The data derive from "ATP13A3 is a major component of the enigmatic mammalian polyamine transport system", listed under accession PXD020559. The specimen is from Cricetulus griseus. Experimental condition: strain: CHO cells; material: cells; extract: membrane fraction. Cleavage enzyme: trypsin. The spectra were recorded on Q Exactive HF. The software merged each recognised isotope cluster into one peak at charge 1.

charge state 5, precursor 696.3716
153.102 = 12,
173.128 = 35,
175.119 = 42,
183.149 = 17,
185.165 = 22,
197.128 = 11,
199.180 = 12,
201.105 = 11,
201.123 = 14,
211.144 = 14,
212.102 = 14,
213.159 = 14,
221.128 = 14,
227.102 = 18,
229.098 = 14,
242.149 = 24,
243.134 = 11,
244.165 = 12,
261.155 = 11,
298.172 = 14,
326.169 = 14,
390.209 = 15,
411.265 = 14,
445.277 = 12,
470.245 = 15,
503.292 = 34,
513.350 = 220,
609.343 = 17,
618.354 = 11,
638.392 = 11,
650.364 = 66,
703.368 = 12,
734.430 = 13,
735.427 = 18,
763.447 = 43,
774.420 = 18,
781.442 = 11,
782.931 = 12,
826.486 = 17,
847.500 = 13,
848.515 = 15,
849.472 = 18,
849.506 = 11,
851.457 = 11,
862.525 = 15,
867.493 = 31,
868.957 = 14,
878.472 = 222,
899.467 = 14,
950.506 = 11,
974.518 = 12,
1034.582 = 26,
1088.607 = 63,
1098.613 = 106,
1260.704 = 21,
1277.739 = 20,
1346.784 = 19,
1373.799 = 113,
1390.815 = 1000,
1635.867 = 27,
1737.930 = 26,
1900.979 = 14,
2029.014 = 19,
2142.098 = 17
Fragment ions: a2+ at 183.15, y2-NH3+ at 201.12, b2+ at 211.14, b3+ at 298.17, b4+ at 411.27, y4+ at 445.28, y11-H2O++ at 609.34, b6+ at 638.39, y14-NH3++ at 774.42, y14++ at 782.93, b8-H2O+ at 849.47, b8+ at 867.49, y16++ at 868.96, y17++ at 950.51, y10+ at 1098.61, y15+ at 1635.87, y18+ at 2029.01, y19+ at 2142.10
Rank 1: IPSLLNTQPMLQLEYTATDLHPEALKDVQAK, good, 90%
PTMs: none; Elemental formula: C155H253N39O49S; Calculated monoisotopic mass: 3476.8225 Da; Backbone bonds with an ion: 13 of 30; Neutral mass: 3476.822 Da; Residues whose order the peaks leave open: I1-P2, L5-N6, T7-Q8, P9-Q12, T18-H21, P22-D27, V28-K31